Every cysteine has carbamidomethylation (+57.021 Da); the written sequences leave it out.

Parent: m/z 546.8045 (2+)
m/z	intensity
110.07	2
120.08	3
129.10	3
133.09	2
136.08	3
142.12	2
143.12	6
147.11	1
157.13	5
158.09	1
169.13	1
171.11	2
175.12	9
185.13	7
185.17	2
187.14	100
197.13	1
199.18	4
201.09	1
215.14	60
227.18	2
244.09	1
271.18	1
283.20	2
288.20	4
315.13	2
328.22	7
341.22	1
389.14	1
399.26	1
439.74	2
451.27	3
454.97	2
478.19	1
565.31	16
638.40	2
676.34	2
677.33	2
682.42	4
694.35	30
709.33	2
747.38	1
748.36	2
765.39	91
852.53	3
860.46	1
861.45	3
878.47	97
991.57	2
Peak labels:
175.12 → y1
288.20 → y2
451.27 → y3
565.31 → y4
694.35 → y5
765.39 → y6
878.47 → y7
439.74 → y7²⁺
215.14 → b2
328.22 → b3
399.26 → b4
158.09 → y1-NH3
271.18 → y2-NH3
676.34 → y5-H2O
677.33 → y5-NH3
747.38 → y6-H2O
748.36 → y6-NH3
860.46 → y7-H2O
861.45 → y7-NH3
197.13 → b2-H2O
187.14 → a2
157.13 → internal IA-CO
185.13 → internal IA
199.18 → internal LI-CO
201.09 → internal AE
227.18 → internal LI
244.09 → internal EN
315.13 → internal AEN
478.19 → internal AENY
136.08 → immonium Y
Match: TLIAENYLR
ID confidence: 99%
Formula: C49H81N13O15
Theoretical neutral mass: 1091.5975 Da
Share of listed intensity explained: 92%
Species: Homo sapiens
Observed mass: 1091.594 Da

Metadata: Origin (species): Homo sapiens. Fragmentation mode: HCD.